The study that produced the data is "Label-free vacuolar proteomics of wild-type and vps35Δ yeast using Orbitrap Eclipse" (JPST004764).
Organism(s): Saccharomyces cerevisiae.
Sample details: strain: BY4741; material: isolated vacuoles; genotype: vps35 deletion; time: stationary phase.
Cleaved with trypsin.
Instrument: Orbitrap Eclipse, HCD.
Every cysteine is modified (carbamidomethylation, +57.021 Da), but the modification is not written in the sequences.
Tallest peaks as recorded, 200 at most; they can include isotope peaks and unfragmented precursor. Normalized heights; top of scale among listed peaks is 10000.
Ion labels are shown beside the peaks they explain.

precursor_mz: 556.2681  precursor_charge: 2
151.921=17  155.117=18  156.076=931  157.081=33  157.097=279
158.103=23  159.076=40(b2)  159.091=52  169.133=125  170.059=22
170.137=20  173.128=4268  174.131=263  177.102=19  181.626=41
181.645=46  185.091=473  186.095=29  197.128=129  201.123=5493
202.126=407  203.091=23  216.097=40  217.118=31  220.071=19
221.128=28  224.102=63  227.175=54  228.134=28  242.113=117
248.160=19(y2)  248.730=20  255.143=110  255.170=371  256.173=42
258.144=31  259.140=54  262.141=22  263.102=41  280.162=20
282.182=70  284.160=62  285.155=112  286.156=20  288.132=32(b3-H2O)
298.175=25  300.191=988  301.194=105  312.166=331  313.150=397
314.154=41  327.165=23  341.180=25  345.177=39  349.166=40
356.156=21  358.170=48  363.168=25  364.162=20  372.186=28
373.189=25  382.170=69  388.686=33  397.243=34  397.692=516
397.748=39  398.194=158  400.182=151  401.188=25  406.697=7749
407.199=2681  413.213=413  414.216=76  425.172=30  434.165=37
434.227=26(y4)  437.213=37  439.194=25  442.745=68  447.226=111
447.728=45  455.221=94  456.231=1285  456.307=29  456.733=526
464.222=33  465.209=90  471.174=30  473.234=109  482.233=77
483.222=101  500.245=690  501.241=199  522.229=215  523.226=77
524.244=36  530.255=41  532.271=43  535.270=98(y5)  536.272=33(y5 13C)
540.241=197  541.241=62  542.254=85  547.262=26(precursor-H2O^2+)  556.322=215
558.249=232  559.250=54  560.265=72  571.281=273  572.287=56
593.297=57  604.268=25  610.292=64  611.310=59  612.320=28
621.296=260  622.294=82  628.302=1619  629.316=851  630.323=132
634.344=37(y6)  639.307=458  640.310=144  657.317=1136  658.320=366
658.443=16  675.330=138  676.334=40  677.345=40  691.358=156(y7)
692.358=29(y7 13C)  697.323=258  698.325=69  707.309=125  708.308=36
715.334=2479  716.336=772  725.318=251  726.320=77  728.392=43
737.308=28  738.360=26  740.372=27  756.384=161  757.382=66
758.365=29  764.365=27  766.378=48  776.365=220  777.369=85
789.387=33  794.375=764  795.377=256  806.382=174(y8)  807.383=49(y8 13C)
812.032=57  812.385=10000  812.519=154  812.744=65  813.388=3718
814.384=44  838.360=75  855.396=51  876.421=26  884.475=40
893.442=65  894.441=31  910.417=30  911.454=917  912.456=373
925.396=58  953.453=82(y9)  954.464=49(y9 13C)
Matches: {"GTFDGVTDATK": "60%"}
Precursor neutral mass: 1110.522 Da